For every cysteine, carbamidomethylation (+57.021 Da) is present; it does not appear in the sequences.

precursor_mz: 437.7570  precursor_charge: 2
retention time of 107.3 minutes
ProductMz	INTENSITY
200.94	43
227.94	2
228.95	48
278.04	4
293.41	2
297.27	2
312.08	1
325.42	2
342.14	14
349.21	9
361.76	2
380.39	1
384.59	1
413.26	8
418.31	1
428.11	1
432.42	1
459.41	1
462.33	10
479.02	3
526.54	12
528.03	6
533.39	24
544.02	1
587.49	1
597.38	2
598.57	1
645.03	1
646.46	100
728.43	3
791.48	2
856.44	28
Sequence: DILAIAMK, probability 99%
Molecular formula: C39H71N9O11S
Intensity explained: 69%
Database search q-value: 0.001
Protein: Rubrerythrin domain-containing protein (dnm_056420, A0A975BQ45)
Location: 96-103
Species: Desulfonema magnum
Residues the ladder does not order: D1-I2
Annotation: b2 = 228.95, y2 = 278.04, b3 = 342.14, y3 = 349.21, b4 = 413.26, y4 = 462.33, b5 = 526.54, y5 = 533.39, b6 = 597.38, b6 isotope = 598.57, y6 = 646.46, b7 = 728.43

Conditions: Sample species: Desulfonema magnum str. Montpellier. Sample conditions: material: cells; medium: phenylacetate; extract: whole-cell lysate, in-solution tryptic digest (shotgun). Cleaved with trypsin. Instrument: Bruker Daltonics amaZon series. Low-resolution MS/MS; allow 0.5 m/z on fragment masses.